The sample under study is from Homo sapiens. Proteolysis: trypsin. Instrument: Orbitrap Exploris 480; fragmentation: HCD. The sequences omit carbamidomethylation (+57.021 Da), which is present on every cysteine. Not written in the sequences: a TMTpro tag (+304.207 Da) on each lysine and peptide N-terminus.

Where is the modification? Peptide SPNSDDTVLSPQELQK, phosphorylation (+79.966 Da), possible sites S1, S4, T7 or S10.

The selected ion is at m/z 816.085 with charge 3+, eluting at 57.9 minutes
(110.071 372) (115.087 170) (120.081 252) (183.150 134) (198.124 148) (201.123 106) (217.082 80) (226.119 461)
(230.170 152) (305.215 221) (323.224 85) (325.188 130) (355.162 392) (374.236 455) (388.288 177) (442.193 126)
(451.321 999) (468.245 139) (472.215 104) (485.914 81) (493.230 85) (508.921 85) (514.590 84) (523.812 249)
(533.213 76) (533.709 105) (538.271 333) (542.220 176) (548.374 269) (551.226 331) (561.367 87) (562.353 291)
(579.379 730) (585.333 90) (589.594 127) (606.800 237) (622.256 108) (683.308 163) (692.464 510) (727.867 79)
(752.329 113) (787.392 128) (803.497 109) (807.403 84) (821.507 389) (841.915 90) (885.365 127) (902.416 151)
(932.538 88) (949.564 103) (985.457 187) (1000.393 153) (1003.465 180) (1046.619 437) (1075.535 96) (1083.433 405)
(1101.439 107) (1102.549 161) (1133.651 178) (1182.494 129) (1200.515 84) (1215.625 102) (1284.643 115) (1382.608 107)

S1 carries the modification: S[Phospho]PNSDDTVLSPQELQK. Evidence: b1 at 472.215 and b3 at 683.308. Fits S1. Does not fit S4. With the modification on S1 there is a fit to b3 at 683.308, b5 at 885.365 and b6 at 1000.393; with it on T7 there is not. The ion evidence from b3 at 683.308, b6 at 1000.393 and y7 at 1133.651 matches a modified S1 and not a modification on S10.

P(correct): 99%
What each peak is: 198.124: int(PQ-CO), 201.123: int(TV), 217.082: int(DT), 226.119: int(PQ), 305.215: intact tag, 355.162: int(PQE), 442.193: int(SPQE), 451.321: y1, 468.245: int(PQEL), 472.215: b1, 523.812: y6 2+, 561.367: y2-H2O, 562.353: y2-NH3, 579.379: y2, 585.333: b3-H3PO4, 683.308: b3, 692.464: y3, 752.329: b4-H2O, 787.392: b5-H3PO4, 803.497: y4-H2O, 821.507: y4, 885.365: b5, 902.416: b6-H3PO4, 932.538: y5-NH3, 949.564: y5, 1000.393: b6, 1003.465: b7-H3PO4, 1046.619: y6, 1083.433: b7-H2O, 1101.439: b7, 1133.651: y7, 1182.494: b8-H2O, 1200.515: b8, 1215.625: b9-H3PO4, 1382.608: b10-H2O